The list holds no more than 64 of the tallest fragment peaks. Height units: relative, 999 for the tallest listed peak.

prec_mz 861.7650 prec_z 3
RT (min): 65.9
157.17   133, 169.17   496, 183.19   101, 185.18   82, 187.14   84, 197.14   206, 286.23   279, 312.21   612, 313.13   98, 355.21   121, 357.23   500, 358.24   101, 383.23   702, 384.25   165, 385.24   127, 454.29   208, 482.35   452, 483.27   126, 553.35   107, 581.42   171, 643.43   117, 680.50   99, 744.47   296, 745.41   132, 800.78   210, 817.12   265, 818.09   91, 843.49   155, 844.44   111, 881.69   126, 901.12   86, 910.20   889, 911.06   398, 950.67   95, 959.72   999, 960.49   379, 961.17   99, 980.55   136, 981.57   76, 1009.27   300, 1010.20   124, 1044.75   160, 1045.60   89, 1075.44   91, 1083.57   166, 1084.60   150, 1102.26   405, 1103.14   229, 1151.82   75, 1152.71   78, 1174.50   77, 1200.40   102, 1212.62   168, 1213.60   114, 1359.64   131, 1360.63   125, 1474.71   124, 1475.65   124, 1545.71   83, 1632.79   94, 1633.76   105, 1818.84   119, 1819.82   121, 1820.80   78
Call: LAPVDAVVGESADFECHVTGTQPIK, 99%
Modifications: none; Theoretical neutral mass: 2582.2687 Da; Neutral mass: 2582.273 Da; Stretches of unproven order: L1-A2, G20-Q22, P23-K25
Fragment assignments:
357.23: y3
643.43: y6
744.47: y7
843.49: y8
980.55: y9
1083.57: y10
1212.62: y11
1359.64: y12
680.50: y12²⁺
454.29: y12³⁺
1474.71: y13
1545.71: y14
1632.79: y15
817.12: y15²⁺
881.69: y16²⁺
1818.84: y17
910.20: y17²⁺
959.72: y18²⁺
1009.27: y19²⁺
1044.75: y20²⁺
1102.26: y21²⁺
1151.82: y22²⁺
1200.40: y23²⁺
800.78: y23³⁺
185.18: b2
383.23: b8²⁺
901.12: y17-H2O²⁺
950.67: y18-H2O²⁺
157.17: a2
358.24: y3 13C
745.41: y7 13C
981.57: y9 13C
1213.60: y11 13C
1360.63: y12 13C
1475.65: y13 13C
1633.76: y15 13C
1819.82: y17 13C

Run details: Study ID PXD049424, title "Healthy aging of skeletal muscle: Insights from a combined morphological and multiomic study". Sampled organism(s): Homo sapiens. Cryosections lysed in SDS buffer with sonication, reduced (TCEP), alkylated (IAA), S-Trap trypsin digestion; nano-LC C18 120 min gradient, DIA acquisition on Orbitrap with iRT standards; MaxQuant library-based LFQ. Sample conditions: material: skeletal muscle biopsy; clinical group: healthy (no neuromuscular disorder); extract: whole tissue protein lysate, tryptic digest. The enzyme used for digestion was trypsin. For these measurements the instrument was Orbitrap Fusion Lumos and fragmentation was done by HCD. Fragment m/z values are accurate only to about 0.5.